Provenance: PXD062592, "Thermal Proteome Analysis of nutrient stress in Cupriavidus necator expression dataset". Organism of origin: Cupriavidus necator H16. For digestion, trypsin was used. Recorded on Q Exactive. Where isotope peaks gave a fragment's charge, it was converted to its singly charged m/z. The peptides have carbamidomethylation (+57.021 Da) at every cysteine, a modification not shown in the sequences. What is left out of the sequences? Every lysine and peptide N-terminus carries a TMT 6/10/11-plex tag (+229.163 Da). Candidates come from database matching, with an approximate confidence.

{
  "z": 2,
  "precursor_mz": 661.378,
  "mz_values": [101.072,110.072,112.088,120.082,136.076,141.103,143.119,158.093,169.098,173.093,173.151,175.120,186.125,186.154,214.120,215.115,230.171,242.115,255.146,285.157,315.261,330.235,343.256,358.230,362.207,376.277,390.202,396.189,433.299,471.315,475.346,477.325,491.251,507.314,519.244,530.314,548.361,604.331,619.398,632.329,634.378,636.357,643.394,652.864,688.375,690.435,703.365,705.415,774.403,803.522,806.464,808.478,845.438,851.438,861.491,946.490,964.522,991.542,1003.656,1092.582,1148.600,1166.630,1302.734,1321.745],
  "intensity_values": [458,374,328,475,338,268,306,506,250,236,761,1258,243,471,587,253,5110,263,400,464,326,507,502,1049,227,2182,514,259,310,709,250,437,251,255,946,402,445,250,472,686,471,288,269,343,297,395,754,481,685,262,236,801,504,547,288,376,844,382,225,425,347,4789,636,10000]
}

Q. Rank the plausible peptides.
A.
* QLYATGQVGR (strong, 90%)

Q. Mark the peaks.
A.
y(1) +R	175.120
y(7)	688.375
y(8) +Y	851.438
y(9) +L	964.522
b(1) +Q	358.230
b(2) +L	471.315
b(3) +Y	634.378
b(4) +A	705.415
b(5) +T	806.464
b(7) +GQ	991.542
y(1)-NH3	158.093
y(2)-NH3	215.115
a(1)	330.235
prec-NH3^2	652.864
prec	1321.745
imm Q	101.072
imm R-NH3	112.088
imm Y	136.076
tag ion	230.171

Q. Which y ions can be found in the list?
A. y1, y7, y8 and y9.